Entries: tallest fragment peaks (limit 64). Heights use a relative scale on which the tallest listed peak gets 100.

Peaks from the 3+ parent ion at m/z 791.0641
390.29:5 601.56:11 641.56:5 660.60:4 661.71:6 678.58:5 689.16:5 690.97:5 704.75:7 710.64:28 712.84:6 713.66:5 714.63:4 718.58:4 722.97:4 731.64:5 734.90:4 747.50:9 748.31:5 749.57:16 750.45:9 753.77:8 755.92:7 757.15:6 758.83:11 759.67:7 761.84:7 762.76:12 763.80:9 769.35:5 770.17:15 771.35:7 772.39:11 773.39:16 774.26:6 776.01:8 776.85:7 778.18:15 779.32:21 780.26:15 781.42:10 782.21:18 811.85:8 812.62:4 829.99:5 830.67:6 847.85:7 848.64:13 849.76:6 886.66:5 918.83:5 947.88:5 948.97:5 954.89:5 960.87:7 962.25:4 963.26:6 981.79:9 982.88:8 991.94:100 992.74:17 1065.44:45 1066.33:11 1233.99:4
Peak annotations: 749.57 y(7) | 848.64 y(8) | 722.97 y(14)++ | 779.32 y(15)++ | 829.99 y(16)++ | 886.66 y(17)++ | 991.94 y(19)++ | 1065.44 y(20)++ | 710.64 y(20)+++ | 390.29 b(3) | 712.84 b(13)++ | 762.76 b(14)++ | 811.85 b(15)++ | 753.77 y(21)+++ or b(14)-H2O++ | 750.45 y(7) iso1 | 849.76 y(8) iso1
First choice: IEM(ox)PLLTLHGTSDVVAETEGSR
P(correct): 99%
Also possible: none
Modified residues: oxidation on M3; Calculated mass: 2370.1737 Da; Precursor error: -1.4 ppm; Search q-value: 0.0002; Neutral mass: 2370.170 Da

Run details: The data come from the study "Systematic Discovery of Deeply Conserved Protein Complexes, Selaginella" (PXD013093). The biological material was derived from Selaginella moellendorffii. Experimental condition: run type: fraction series; material: green tissue; extract: native protein extract, size exclusion chromatography; fraction: SEC fraction 04. Peptides were produced with trypsin as the protease. MS instrument: Orbitrap Fusion Lumos. The fragment scans are low resolution (about ±0.5 m/z).